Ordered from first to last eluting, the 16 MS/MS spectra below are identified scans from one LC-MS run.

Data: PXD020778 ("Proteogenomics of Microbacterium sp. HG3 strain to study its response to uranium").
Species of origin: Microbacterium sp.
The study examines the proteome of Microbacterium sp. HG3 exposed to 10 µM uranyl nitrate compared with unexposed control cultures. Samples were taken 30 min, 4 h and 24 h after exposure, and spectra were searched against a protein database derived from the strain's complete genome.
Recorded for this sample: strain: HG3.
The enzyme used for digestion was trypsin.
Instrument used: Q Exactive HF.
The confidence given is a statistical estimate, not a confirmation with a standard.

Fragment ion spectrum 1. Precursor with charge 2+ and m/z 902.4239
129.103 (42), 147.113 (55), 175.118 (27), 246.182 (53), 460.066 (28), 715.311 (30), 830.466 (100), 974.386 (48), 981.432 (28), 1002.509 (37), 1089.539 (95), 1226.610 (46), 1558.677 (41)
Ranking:
- DDVTFHSGDPLTSADVK: 0.90
Modified residues: none; Elemental formula: C77H118N20O30
Annotation:
ion	m/z
y1-H2O	129.103
y1	147.113
y2	246.182
b6	715.311
y8	830.466
b9	974.386
y10	1002.509
y11	1089.539
y12	1226.610
b15	1558.677

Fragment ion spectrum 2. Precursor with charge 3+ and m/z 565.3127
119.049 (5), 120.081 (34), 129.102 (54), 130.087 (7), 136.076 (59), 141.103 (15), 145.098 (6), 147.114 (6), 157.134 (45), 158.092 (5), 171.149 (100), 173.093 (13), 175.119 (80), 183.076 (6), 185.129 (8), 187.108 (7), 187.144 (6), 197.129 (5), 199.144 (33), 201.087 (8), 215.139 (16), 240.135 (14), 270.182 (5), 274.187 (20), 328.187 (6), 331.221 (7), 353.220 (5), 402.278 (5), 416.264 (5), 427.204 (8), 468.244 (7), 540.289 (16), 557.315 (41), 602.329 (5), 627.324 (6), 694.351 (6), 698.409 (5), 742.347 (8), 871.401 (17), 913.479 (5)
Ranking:
- VVEALTAAGLPDPERR: 0.90
Modified residues: none; Elemental formula: C73H124N22O24
Annotation:
ion	m/z
internal TA-CO	145.098
internal AL-CO	157.134
y1-NH3	158.092
a2	171.149
internal TA	173.093
y1	175.119
internal EA-H2O	183.076
internal AL	185.129
internal LT-CO	187.144
internal LT-H2O	197.129
b2	199.144
internal EA	201.087
internal LT	215.139
b3	328.187
y2	331.221
y4-NH3	540.289
y4	557.315

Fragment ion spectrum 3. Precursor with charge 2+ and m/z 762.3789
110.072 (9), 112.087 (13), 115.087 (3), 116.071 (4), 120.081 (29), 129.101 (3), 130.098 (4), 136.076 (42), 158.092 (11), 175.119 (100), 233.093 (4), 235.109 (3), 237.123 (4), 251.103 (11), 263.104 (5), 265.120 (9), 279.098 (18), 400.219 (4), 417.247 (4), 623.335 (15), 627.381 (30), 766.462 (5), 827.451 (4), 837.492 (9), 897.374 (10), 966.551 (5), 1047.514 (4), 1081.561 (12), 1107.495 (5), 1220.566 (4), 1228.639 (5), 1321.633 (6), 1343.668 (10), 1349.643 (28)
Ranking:
- YDFDEARPILER: 0.90
Modified residues: none; Elemental formula: C68H102N18O22
Annotation:
ion	m/z
R-NH3 immonium	112.087
F immonium	120.081
Y immonium	136.076
y1-NH3	158.092
y1	175.119
internal DF-CO	235.109
a2	251.103
internal DF	263.104
b2	279.098
y3-NH3	400.219
y3	417.247
y10++	623.335
y5	627.381
y6-NH3	766.462
y7-NH3	837.492
b7	897.374
y9-NH3	1081.561
y10-NH3	1228.639
y11-NH3	1343.668
b11	1349.643

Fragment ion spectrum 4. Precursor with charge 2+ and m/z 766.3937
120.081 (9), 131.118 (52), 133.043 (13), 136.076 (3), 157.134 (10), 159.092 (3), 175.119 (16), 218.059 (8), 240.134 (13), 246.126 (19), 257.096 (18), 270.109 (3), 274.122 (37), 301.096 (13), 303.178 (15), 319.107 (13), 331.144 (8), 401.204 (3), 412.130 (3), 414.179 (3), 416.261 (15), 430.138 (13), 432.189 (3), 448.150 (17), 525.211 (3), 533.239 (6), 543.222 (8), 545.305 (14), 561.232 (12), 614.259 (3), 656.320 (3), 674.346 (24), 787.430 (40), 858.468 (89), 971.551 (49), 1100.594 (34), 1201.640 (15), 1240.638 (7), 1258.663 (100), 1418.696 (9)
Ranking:
- IC(cam)GTEIALEEIGAR: 0.99
Modified residues: carbamidomethylation on C2; Elemental formula: C64H110N18O23S
Annotation:
ion	m/z
C(cam) immonium	133.043
y1	175.119
internal C(cam)G	218.059
a2	246.126
b2	274.122
internal C(cam)GT-H2O	301.096
y3	303.178
internal C(cam)GT	319.107
b3	331.144
internal GTEI	401.204
b4-H2O	414.179
y4	416.261
b4	432.189
internal C(cam)GTE	448.150
a5	533.239
b5-H2O	543.222
y5	545.305
b5	561.232
y6	674.346
y7	787.430
y8	858.468
y9	971.551
y10	1100.594
y11	1201.640
y12	1258.663
y13	1418.696

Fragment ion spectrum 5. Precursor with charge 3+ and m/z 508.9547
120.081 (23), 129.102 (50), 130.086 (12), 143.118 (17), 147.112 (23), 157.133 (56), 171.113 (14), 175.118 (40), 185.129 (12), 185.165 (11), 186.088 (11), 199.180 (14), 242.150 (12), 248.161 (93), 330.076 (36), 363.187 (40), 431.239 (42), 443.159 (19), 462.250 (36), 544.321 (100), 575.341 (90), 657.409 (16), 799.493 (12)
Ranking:
- GGAGLGLAEAAILQQR: 0.90
Modified residues: none; Elemental formula: C65H113N21O21
Annotation:
ion	m/z
y1	175.118
b3	186.088
internal AGL	242.150
y3	431.239
y4	544.321
y5	657.409
y7	799.493

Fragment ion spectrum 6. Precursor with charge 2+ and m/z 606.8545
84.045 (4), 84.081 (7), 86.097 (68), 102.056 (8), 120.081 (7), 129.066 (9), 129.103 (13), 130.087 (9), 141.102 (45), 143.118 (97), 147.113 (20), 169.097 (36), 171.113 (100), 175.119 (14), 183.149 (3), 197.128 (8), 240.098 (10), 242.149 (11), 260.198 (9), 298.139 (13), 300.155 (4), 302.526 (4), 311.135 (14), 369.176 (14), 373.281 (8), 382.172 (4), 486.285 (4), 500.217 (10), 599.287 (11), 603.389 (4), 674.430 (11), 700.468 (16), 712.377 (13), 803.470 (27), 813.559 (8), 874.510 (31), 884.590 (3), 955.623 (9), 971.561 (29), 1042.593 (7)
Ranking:
- GIAPAEAMVLLK: 0.99
Modified residues: none; Elemental formula: C55H97N13O15S
Annotation:
ion	m/z
E-H2O immonium	84.045
K-NH3 immonium	84.081
L/I immonium	86.097
E immonium	102.056
y1-H2O	129.103
y1-NH3	130.087
internal AP-CO	141.102
a2	143.118
y1	147.113
internal AP	169.097
b2	171.113
b3	242.149
y2	260.198
internal PAE	298.139
internal APAE	369.176
y3	373.281
y9++	486.285
internal PAEAM	500.217
internal PAEAMV	599.287
y5	603.389
y6	674.430
y7	803.470
y8	874.510
y9	971.561
y10	1042.593

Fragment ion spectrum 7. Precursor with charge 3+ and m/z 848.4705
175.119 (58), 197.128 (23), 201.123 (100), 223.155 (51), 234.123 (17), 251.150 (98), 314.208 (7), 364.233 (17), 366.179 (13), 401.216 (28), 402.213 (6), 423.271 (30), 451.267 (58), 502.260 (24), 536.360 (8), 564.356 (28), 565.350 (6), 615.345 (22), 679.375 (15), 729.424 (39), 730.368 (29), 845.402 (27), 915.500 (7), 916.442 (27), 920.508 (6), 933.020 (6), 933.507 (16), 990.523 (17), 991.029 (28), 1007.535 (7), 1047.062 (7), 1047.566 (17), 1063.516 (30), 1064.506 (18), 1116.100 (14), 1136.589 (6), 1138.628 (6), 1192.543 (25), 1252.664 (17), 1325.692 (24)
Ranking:
- TVIHLDGLAAARPALEADIAAVAER: 0.90
Modified residues: none; Elemental formula: C111H187N33O35
Annotation:
ion	m/z
y1	175.119
b2	201.123
internal IH-CO	223.155
internal IH	251.150
b3	314.208
internal IHL	364.233
internal HLD	366.179
a4	423.271
b4	451.267
b5	564.356
b6	679.375
y7	729.424
y9	915.500
b9	920.508
y19++	933.020
y20++	990.523
b20-H2O++	991.029
y21++	1047.062
y21++ M+1	1047.566
y13	1325.692
Likely interfering peptide: VPVFTGHSLSINVEFADDITPER [z=3] - b2 197.128, y3 401.216, y4 502.260, y5 615.345, y6 730.368, y7 845.402, y8 916.442, b11 1138.628, y10 1192.543, b12 1252.664

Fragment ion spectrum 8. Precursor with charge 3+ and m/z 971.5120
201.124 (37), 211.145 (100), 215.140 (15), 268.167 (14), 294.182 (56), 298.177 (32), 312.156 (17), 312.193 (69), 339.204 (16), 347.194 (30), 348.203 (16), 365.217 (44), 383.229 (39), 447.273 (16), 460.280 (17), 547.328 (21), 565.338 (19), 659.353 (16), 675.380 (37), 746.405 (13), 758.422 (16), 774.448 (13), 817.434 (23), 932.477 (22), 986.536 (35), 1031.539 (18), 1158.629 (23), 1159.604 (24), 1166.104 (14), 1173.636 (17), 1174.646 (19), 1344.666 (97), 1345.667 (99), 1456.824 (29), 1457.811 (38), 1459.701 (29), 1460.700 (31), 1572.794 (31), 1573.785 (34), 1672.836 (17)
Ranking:
- SLPITAPDVPLHVLDPSEVDAANTLAEK: 0.90
Modified residues: none; Elemental formula: C129H210N32O44
Annotation:
ion	m/z
b2	201.124
internal PIT-H2O	294.182
b3	298.177
internal PDV	312.156
internal PIT	312.193
y3	347.194
internal PLH	348.203
internal PITA	383.229
internal VPLH	447.273
y4	460.280
b6-H2O	565.338
internal PDVPLH	659.353
y6	675.380
y7	746.405
y8	817.434
y9	932.477
y10	1031.539
y13	1344.666
y13 M+1	1345.667
y14	1459.701
y14 M+1	1460.700
y15	1572.794
y15 M+1	1573.785

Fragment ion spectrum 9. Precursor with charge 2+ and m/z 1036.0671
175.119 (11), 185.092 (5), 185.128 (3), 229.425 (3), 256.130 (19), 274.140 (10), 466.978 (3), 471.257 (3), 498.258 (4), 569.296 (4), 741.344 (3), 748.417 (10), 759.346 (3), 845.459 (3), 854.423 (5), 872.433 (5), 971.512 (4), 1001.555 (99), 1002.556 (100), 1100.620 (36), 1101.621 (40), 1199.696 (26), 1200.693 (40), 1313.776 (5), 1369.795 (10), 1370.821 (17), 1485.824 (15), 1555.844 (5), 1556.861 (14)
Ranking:
- TTALEADGLVVPGVGAFQAVR: 0.90
Modified residues: none; Elemental formula: C92H151N25O29
Annotation:
ion	m/z
y1	175.119
b2-H2O	185.092
internal AL	185.128
b3-H2O	256.130
b3	274.140
b5-H2O	498.258
b6-H2O	569.296
b8-H2O	741.344
y7	748.417
b8	759.346
b9-H2O	854.423
b9	872.433
b10	971.512
y10	1001.555
y10 M+1	1002.556
y11	1100.620
y11 M+1	1101.621
y12	1199.696
y14	1369.795
y16	1555.844

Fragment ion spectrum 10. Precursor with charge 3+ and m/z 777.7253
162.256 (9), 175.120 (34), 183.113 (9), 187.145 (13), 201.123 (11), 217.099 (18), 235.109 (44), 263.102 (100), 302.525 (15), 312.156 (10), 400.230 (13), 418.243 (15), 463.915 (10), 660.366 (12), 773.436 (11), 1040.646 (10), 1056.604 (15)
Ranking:
- FDLSESEDPRVPWLLEGVSR: 0.90
Modified residues: none; Elemental formula: C104H159N27O34
Annotation:
ion	m/z
y1	175.120
internal LS-H2O	183.113
internal LS	201.123
a2	235.109
b2	263.102
y4-H2O	400.230
y4	418.243
y6	660.366
y9	1056.604

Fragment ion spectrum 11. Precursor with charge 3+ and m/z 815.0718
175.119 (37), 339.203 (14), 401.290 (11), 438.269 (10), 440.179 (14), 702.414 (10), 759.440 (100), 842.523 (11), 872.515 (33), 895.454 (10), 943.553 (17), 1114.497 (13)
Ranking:
- SPDSAPLQVMAC(cam)ENAIGATELLR: 0.90
Modified residues: carbamidomethylation on C12; Elemental formula: C102H171N29O36S2
Annotation:
ion	m/z
y1	175.119
internal PLQ	339.203
y3	401.290
internal PLQV	438.269
b5-H2O	440.179
y6	702.414
y7	759.440
y8	872.515
b9	895.454
y9	943.553

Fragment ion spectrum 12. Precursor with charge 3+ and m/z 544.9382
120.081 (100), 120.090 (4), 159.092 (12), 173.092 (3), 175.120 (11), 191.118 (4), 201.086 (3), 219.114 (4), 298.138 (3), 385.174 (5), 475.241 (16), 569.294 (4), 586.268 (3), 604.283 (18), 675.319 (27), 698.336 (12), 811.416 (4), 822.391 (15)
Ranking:
- SPAEIAEIFAEWNR: 0.99
Modified residues: none; Elemental formula: C74H109N19O23
Annotation:
ion	m/z
F immonium	120.081
W immonium	159.092
internal AE-CO	173.092
y1	175.120
internal FA-CO	191.118
internal AE	201.086
internal FA	219.114
internal PAE	298.138
b4	385.174
y3	475.241
b6	569.294
y4-H2O	586.268
y4	604.283
y5	675.319
b7	698.336
b8	811.416
y6	822.391

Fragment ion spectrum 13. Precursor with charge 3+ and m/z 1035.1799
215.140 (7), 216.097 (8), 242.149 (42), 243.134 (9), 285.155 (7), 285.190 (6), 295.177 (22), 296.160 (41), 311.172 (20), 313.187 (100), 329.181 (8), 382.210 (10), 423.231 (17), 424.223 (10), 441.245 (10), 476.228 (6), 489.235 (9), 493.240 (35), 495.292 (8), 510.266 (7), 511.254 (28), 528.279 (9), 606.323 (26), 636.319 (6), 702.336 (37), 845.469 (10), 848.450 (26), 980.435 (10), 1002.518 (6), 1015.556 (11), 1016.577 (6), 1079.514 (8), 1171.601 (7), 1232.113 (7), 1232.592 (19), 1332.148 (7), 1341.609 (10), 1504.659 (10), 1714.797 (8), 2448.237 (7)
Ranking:
- QALQSIADGTDAEDLRTLLEDELTSTAAR: 0.90
Modified residues: none; Elemental formula: C128H215N37O52
Annotation:
ion	m/z
internal TL	215.140
internal QS	216.097
internal LQ	242.149
internal LE	243.134
a3	285.190
b3-H2O	295.177
b3-NH3	296.160
internal LQS-H2O	311.172
b3	313.187
internal LQS	329.181
b4-H2O	423.231
b4-NH3	424.223
b4	441.245
b5-H2O	510.266
b5-NH3	511.254
b5	528.279
y6	606.323
y8	848.450
y18++	1002.518
y23++	1232.113
y25++	1332.148

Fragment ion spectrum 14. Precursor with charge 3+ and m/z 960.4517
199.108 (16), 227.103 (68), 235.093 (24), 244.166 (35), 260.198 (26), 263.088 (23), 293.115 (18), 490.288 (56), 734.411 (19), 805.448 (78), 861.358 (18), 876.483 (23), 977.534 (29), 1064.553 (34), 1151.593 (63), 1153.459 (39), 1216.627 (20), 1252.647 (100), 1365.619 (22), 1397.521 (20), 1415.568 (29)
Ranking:
- MMPEYGLDGEYELVTSSTAAMLTELK: 0.90
Modified residues: none; Elemental formula: C125H199N27O44S3
Annotation:
ion	m/z
internal PE-CO	199.108
internal PE	227.103
a2	235.093
y2	260.198
b2	263.088
internal EY	293.115
y4	490.288
y6	734.411
y7	805.448
y8	876.483
y9	977.534
y11	1151.593
y12	1252.647

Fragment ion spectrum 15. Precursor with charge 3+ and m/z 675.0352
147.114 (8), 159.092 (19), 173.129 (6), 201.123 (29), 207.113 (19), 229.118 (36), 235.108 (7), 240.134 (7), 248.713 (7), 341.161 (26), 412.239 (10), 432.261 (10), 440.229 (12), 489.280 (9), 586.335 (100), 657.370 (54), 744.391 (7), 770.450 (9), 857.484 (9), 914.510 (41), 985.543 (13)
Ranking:
- LDLSSVFLYAGSIAPGWVK: 0.99
Modified residues: none; Elemental formula: C97H147N21O26
Annotation:
ion	m/z
y1	147.114
W immonium	159.092
a2	201.123
internal YA-CO	207.113
b2	229.118
internal YA	235.108
internal PGW	341.161
y3	432.261
internal PGWV	440.229
y4	489.280
y5	586.335
y6	657.370
b7-H2O	744.391
y7	770.450
y8	857.484
y9	914.510
y10	985.543

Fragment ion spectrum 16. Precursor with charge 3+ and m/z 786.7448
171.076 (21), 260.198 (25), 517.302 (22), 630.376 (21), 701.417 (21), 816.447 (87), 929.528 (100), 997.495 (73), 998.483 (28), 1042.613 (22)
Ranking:
- TPGAAVEGLSGGMSTLIDALAADLK: 0.90
Modified residues: none; Elemental formula: C101H172N26O36S
Annotation:
ion	m/z
y2	260.198
y5	517.302
y6	630.376
y7	701.417
y8	816.447
y9	929.528
b12	997.495
y10	1042.613